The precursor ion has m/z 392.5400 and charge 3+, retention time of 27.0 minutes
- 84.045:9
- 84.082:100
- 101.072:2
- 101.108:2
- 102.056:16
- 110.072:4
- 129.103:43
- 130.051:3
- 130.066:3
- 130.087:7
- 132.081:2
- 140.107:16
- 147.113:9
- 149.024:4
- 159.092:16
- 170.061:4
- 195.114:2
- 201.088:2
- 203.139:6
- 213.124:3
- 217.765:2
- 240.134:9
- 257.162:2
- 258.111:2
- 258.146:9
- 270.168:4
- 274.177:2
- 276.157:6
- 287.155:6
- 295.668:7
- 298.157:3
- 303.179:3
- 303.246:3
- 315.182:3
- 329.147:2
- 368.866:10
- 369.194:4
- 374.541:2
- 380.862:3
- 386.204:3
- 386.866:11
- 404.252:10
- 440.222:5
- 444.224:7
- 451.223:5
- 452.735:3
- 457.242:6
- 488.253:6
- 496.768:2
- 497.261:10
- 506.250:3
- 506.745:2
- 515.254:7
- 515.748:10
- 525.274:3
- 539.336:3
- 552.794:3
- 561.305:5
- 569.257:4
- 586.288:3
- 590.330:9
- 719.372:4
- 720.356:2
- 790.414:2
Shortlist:
  KQEAEWKEK, secure, 99%
Formula: C52H82N14O17
Calculated mass: 1174.5982 Da
Error: -0.1 ppm
Explained intensity: 73%
Cleavages seen: 7 of 8
Protein's organism: Homo sapiens
Observed mass: 1174.598 Da
Stretches of unproven order: K1-Q2
Peaks accounted for:
- K-17 immonium, 84.082
- y1-18, 129.103
- W immonium, 159.092
- E immonium, 102.056
- prec-17^3+, 386.866
- y3, 404.252
- y8-17^2+, 515.748
- y4, 590.330
- E-18 immonium, 84.045
- y1, 147.113
- b2-17, 240.134
- y2-18, 258.146
- y1-17, 130.087
- y4^2+, 295.668
- internal-EWK, 444.224
- b8^2+, 515.254
- y4-17^2+, 287.155
- b4, 457.242
- y2, 276.157
- b4-17, 440.222
- y7-18^2+, 451.223
- b5-17, 569.257
- y5, 719.372
- b5, 586.288
- b3, 386.204
- b8-18^2+, 506.250
- y2-17^2+, 130.066
- b8-17^2+, 506.745
- a1, 101.108
- y6, 790.414
- Q immonium, 101.072
- internal-QEA, 329.147
- b2, 257.162

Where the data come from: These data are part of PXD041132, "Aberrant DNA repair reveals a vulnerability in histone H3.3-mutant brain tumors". Species: Homo sapiens. The study asks how pediatric glioma histone H3.3 mutations (K27M, G34R, G34V) affect histone modifications alongside aberrant DNA repair. U2OS cells expressing SNAP-tagged wild-type or mutant H3.3 were extracted, and histone bands were profiled for post-translational modifications by label-free LC-MS/MS, with solvent blanks included. Experimental condition: strain: U2OS; material: cells (histone gel bands from total extract). Digestion enzyme: trypsin. Fragment spectra were generated by HCD and measured on Q Exactive HF.